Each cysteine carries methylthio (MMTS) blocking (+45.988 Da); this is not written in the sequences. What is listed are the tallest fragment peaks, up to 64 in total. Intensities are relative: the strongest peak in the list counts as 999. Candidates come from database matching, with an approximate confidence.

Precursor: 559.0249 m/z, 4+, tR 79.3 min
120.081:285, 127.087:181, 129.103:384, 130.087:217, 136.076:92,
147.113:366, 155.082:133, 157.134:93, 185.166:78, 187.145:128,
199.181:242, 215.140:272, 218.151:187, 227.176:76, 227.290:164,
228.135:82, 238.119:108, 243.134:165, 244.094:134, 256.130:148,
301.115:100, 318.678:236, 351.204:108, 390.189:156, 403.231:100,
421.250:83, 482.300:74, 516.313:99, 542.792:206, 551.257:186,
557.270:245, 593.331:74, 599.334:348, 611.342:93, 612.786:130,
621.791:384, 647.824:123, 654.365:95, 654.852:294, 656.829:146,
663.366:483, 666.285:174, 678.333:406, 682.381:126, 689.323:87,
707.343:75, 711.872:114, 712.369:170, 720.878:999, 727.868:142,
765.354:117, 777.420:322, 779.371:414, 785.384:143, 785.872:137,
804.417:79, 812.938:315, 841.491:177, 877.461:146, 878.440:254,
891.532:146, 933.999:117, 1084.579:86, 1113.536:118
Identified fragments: 147.113 y1 | 218.151 y2 | 403.231 y4 | 516.313 y5 | 1113.536 y10 | 557.270 y10^2 | 621.791 y11^2 | 678.333 y12^2 | 727.868 y13^2 | 785.384 y14^2 | 707.343 y19^3 | 551.257 b5 | 779.371 b7 | 390.189 b7^2 | 878.440 b8 | 129.103 y1-18 | 130.087 y1-17 | 612.786 y11-18^2 | 301.115 internal-EGN | 120.081 Imm-F
Ranking:
1. LGEHNIDVLEGNEQFINAAK with a sodium ion in place of a proton (+21.982 Da); the site is not settled (good, 90%)
Taxon: Sus scrofa

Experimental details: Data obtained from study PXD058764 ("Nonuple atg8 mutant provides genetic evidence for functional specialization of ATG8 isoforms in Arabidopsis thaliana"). Species: Arabidopsis thaliana. Sample details: strain: Col-0; material: seedlings, 7-day-old; extract: streptavidin pull-down of biotinylated proteins, on-bead trypsin digest. Peptides were produced with trypsin as the protease. Note that the data were acquired on Orbitrap Exploris 480 with HCD fragmentation.